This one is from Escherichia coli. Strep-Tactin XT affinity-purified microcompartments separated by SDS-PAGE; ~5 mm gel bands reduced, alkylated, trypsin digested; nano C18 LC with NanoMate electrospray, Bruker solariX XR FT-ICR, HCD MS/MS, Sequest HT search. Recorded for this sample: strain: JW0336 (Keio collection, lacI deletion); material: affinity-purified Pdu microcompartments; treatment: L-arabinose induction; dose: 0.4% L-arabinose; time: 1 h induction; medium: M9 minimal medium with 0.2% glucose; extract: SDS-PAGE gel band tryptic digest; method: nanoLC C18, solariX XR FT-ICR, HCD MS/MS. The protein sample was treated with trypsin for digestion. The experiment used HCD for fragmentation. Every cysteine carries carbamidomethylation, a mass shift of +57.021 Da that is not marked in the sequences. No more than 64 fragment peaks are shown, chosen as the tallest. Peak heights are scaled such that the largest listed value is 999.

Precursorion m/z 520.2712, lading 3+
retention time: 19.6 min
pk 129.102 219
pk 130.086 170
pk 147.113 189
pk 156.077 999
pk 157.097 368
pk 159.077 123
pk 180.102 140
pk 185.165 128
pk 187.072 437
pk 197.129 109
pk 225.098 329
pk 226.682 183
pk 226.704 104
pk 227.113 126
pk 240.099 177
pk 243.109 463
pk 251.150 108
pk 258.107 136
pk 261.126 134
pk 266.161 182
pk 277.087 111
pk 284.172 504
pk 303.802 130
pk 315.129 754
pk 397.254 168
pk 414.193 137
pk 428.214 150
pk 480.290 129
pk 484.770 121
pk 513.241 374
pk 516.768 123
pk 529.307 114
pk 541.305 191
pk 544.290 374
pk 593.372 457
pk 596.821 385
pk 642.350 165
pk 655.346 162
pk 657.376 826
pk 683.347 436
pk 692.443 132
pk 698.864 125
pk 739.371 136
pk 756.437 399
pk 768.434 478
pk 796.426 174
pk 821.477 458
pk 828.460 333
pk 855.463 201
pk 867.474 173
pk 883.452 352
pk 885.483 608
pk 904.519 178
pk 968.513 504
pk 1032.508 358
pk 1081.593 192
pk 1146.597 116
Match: VGEQLM(ox)EVLM(ox)LHK (confidence 0.99)
Modified residues: oxidation on M6 and oxidation on M10
Formula: C67H115N17O21S2
Monoisotopic mass: 1557.7895 Da
Intensity explained: 41%
Backbone bonds with an ion: 10 of 12
Taxon: Escherichia coli
Labelled peaks:
y5	657.376
int GEQ	315.129
y7	885.483
y2	284.172
y5-CH4SO	593.372
y6	756.437
y4	544.290
b2	157.097
y8	1032.508
a2	129.102
y1	147.113
y2-H2O	266.161
y7-H2O	867.474
y1-NH3	130.086
y3	397.254
int GEQL	428.214
b4	414.193
y6-CH4SO	692.443
y4-CH4SO	480.290
y8++	516.768